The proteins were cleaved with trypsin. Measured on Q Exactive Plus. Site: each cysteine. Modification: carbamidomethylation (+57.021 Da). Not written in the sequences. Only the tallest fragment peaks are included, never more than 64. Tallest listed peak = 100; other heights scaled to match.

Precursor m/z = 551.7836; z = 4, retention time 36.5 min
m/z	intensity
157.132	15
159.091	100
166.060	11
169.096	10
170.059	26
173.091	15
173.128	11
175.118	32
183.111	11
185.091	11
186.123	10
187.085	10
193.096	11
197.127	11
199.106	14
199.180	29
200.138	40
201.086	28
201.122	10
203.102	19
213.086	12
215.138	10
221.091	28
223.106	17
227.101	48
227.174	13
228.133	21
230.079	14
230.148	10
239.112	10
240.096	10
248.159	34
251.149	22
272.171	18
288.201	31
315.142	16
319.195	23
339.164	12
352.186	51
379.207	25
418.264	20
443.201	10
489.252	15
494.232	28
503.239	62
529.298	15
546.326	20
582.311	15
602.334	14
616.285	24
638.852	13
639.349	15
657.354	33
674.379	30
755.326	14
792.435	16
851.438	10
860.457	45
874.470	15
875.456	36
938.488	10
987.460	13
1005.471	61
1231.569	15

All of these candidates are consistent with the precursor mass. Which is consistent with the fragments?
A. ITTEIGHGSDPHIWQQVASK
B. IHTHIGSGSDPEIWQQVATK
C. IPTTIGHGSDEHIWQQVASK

B, sequence IHTHIGSGSDPEIWQQVATK.

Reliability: high
Fragment annotation:
- 159.091: Imm-W
- 503.239: b10 2+
- 1005.471: b10
- 227.101: int PE
- 860.457: y7
- 200.138: int QV-CO
- 248.159: y2
- 657.354: y6-NH3
- 674.379: y6
- 494.232: b10-H2O 2+
- 616.285: b12 2+
- 319.195: y3
- 251.149: b2
- 228.133: int QV
- 546.326: y5
- 418.264: y4
- 315.142: int WQ
- 489.252: b4
- 173.091: int AT
- 1231.569: b12
- 529.298: y5-NH3
- 199.106: int PE-CO
- 602.334: b5
- 987.460: b10-H2O
- 213.086: int DP
- 185.091: int DP-CO
- 201.122: y4-NH3 2+
- 239.112: int HT
- 443.201: int WQQ
- 230.148: y2-H2O